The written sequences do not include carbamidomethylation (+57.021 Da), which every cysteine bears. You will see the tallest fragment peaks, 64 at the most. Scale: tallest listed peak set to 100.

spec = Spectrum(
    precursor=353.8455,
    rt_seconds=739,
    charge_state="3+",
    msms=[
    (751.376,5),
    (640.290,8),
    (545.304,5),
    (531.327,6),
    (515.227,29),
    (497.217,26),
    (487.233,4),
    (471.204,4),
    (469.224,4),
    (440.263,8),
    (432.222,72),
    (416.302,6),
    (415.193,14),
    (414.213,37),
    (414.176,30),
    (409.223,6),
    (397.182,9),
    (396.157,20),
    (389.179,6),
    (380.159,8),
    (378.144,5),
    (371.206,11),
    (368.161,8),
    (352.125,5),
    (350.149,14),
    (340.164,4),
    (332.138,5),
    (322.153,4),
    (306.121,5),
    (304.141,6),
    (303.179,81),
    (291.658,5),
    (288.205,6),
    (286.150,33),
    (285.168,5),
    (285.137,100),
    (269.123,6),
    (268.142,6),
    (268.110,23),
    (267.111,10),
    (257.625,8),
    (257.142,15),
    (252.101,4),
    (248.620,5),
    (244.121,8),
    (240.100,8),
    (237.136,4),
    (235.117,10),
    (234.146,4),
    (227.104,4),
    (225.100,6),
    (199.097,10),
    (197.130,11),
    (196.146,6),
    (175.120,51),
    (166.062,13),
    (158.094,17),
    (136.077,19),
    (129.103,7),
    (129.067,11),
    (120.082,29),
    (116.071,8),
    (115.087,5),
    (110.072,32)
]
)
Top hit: FHETLEQR - 0.99
PTMs: none
Theoretical neutral mass: 1058.5145 Da
Error: +0.2 ppm
Share of listed intensity explained: 65%
Protein match: HAUS augmin-like complex subunit 4 (HAUS4, Q9H6D7)
Organism: Homo sapiens
Fragment assignments: {"y1+": 175.120, "y2+": 303.179, "y3+": 432.222, "y4+": 545.304, "b2+": 285.137, "b3+": 414.176, "b4+": 515.227, "y1-NH3+": 158.094, "y2-H2O+": 285.168, "y2-NH3+": 286.150, "y3-H2O+": 414.213, "y3-NH3+": 415.193, "b4-H2O+": 497.217, "a2+": 257.142, "a4+": 487.233, "int HE": 267.111, "int HET-H2O": 350.149, "int HET": 368.161, "Imm-H": 110.072, "Imm-F": 120.082}

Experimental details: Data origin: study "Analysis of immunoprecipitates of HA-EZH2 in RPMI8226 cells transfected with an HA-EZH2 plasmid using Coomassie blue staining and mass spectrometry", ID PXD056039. Organism of origin: Homo sapiens. Proteins were digested with trypsin. Mass spectrometer: LTQ Orbitrap. Fragmentation method: HCD.